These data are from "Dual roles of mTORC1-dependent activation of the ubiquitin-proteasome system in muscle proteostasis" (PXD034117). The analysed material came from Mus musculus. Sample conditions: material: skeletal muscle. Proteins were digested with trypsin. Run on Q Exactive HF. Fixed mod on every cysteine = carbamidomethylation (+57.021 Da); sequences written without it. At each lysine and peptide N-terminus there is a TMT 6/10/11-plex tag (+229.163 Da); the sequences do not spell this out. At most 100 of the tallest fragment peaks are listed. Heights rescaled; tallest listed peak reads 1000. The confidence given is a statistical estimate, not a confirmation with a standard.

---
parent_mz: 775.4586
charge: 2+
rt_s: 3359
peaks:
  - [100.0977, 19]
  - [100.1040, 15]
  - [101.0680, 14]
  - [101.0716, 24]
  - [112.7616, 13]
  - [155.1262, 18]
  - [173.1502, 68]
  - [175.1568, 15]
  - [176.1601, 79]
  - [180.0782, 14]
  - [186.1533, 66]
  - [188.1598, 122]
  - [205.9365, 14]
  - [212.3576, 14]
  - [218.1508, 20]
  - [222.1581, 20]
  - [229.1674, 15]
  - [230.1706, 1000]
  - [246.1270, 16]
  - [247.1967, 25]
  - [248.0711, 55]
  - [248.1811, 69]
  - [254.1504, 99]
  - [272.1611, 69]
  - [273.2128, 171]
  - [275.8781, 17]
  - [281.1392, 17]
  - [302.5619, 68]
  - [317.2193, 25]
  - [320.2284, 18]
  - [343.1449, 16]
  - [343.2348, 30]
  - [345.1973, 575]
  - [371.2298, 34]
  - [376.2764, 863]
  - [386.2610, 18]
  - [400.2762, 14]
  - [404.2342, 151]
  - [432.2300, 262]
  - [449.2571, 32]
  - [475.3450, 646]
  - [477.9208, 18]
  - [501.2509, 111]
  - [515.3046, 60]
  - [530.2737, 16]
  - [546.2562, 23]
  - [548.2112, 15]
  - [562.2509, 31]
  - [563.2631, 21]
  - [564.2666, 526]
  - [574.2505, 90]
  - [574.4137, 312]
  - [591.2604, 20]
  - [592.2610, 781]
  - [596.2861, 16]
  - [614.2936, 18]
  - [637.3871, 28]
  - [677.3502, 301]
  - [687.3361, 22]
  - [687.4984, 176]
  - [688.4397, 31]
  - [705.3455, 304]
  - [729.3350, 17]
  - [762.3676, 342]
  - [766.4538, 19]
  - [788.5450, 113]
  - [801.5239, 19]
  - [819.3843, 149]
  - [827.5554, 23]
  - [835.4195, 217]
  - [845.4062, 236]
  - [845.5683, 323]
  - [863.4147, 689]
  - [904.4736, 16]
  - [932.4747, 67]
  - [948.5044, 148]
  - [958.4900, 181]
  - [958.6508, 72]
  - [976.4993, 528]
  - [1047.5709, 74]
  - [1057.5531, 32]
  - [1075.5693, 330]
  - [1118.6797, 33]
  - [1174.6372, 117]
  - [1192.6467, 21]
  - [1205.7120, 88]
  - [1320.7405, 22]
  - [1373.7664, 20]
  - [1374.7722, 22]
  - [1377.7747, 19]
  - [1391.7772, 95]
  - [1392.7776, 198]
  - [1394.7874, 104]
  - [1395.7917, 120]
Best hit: DSCIGTLVVK - 99%
Modifications: only the fixed ones | Formula: C62[13C]8H122N14[15N]2O20S | Precursor error: +4.9 ppm | Cleavages seen: 9 of 9 | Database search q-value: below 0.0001 | Protein: Complement C3 (C3, P01027) | Precursor neutral mass: 1548.903 Da | Order taken from the database: none
Annotated peaks: 230.17 [cleaved tag], 248.07 [int SC], 254.15 [int IGT-H2O], 272.16 [int IGT], 345.20 [b1], 371.23 [int GTLV], 376.28 [y1], 386.26 [y5-NH3^2], 404.23 [a2], 432.23 [b2], 475.35 [y2], 564.27 [a3], 574.25 [b3-H2O], 574.41 [y3], 592.26 [b3], 677.35 [a4], 687.34 [b4-H2O], 687.50 [y4], 705.35 [b4], 762.37 [b5], 766.45 [precursor-H2O^2], 788.55 [y5], 827.56 [y6-H2O], 835.42 [a6], 845.41 [b6-H2O], 845.57 [y6], 863.41 [b6], 948.50 [a7], 958.49 [b7-H2O], 958.65 [y7], 976.50 [b7], 1047.57 [a8], 1057.55 [b8-H2O], 1075.57 [b8], 1118.68 [y8], 1174.64 [b9], 1205.71 [y9]